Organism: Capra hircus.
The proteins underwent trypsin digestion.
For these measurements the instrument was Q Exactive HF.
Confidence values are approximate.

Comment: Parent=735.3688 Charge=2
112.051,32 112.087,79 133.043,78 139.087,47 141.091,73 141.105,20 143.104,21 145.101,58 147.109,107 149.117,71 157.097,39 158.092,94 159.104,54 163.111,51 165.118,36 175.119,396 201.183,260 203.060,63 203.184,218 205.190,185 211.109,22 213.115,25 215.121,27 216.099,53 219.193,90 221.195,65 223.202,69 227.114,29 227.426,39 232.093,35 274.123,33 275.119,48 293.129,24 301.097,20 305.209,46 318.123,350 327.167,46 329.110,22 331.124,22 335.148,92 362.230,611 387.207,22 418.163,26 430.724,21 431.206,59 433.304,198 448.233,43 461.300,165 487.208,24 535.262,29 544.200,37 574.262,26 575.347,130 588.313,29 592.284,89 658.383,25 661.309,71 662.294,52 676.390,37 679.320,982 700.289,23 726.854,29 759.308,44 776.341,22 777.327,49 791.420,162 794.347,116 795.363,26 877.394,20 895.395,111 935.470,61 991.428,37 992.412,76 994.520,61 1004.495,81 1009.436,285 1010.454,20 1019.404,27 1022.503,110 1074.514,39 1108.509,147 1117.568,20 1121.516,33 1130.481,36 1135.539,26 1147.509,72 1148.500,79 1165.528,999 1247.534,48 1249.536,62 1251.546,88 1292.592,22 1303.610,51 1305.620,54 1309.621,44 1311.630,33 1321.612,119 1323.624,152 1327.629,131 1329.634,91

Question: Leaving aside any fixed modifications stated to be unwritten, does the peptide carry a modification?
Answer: The answer is yes: an iTRAQ 8-plex tag on the N-terminus and carbamidomethylation on C10.

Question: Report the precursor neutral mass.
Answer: 1468.723 Da, which is the difference m/z − 1.00728 multiplied by 2.

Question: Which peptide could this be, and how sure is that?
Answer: [+304.2054]-GVNTDSGSIC[+57.0215]R [99%]

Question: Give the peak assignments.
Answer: 112.09 = imm. R-17, 133.04 = imm. C(cam), 158.09 = y1-17, 175.12 = y1, 216.10 = internal-NT, 232.09 = internal-SGS, 274.12 = internal-IC[+57.0215], 305.21 = tag ion, 318.12 = y2-17, 331.12 = internal-NTD, 335.15 = y2, 362.23 = b1, 431.21 = y3-17, 433.30 = a2, 448.23 = y3, 461.30 = b2, 535.26 = y4, 575.35 = b3, 592.28 = y5, 658.38 = b4-18, 661.31 = y6-18, 662.29 = y6-17, 676.39 = b4, 679.32 = y6, 726.85 = p-17^2, 776.34 = y7-18, 777.33 = y7-17, 791.42 = b5, 794.35 = y7, 877.39 = y8-18, 895.40 = y8, 935.47 = b7, 991.43 = y9-18, 992.41 = y9-17, 1004.50 = b8-18, 1009.44 = y9, 1022.50 = b8, 1108.51 = y10, 1117.57 = b9-18

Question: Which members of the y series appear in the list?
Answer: y1, y2, y3, y4, y5, y6, y7, y8, y9 and y10.

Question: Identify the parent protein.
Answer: Xaa-Pro dipeptidase (PEPD, A0A452ES46), residues 149 to 159; the same sequence is also encoded elsewhere (other genes: 2).

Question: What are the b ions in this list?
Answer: b1, b2, b3, b4, b5, b7 and b8.

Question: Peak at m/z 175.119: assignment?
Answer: The ion observed at m/z 175.119 is y1. It represents the last residue (R), charge 1+.